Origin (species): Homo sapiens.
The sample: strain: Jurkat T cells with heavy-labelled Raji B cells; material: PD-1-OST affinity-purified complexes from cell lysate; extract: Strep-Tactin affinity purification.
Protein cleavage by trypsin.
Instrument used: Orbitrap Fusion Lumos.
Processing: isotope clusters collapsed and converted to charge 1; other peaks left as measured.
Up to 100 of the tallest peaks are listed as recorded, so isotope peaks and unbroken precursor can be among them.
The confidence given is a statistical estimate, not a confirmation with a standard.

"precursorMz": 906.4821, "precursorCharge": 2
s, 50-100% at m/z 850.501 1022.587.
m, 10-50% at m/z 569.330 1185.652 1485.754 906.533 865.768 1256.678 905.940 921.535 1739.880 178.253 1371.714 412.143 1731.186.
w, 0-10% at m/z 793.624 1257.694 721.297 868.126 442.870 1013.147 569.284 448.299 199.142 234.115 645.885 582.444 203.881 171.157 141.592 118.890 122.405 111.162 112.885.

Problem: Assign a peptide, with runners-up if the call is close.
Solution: VVQNDAYTAPALPSSIR[+10.0083]
Reliability: 0.99

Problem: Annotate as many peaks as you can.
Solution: 199.142 = b2, 569.330 = y5, 850.501 = y8, 921.535 = y9, 1022.587 = y10, 1185.652 = y11, 1256.678 = y12, 1371.714 = y13, 1485.754 = y14

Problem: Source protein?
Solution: Polymerase delta-interacting protein 3 (POLDIP3, Q9BY77), residues 230 to 246.